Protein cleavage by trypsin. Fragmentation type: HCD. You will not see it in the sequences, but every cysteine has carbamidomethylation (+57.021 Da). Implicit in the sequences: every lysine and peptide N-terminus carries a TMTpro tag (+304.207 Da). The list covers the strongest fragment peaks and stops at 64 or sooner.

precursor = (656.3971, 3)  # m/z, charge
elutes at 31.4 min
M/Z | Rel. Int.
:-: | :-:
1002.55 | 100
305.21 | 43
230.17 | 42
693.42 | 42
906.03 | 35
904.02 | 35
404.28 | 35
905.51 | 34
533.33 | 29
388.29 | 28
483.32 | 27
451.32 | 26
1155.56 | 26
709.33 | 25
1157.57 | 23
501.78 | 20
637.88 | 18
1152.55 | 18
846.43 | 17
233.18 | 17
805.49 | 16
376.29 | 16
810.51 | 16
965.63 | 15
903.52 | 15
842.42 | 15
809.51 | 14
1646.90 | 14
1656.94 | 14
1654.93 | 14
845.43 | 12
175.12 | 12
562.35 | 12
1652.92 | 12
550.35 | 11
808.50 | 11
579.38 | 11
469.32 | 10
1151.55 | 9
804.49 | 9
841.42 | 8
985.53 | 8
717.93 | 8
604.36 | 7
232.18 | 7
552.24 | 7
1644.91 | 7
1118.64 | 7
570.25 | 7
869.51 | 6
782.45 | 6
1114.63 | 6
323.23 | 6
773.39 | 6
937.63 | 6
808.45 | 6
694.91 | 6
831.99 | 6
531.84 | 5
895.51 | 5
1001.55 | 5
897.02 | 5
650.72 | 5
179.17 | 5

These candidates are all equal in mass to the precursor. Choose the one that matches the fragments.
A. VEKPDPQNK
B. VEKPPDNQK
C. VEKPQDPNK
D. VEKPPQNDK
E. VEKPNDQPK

B (VEKPPDNQK). b and y ions matched to peaks: 13 for A, 15 for B, 11 for C, 12 for D and 11 for E.

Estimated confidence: 0.99
Fragment assignments:
cleaved tag 305.21
a_1 376.29
b_1 404.28
y_1 451.32
b_3^2+ 483.32
y_6^2+ 501.78
b_4^2+ 531.84
b_2 533.33
PPDNQ internal 552.24
y_2-17 562.35
y_2 579.38
b_6^2+ 637.88
precursor-17^3+ 650.72
y_3 693.42
b_7^2+ 694.91
y_7^2+ 717.93
y_8^2+ 782.45
y_4 808.45
a_3 937.63
b_3 965.63
y_6-17 985.53
y_6 1002.55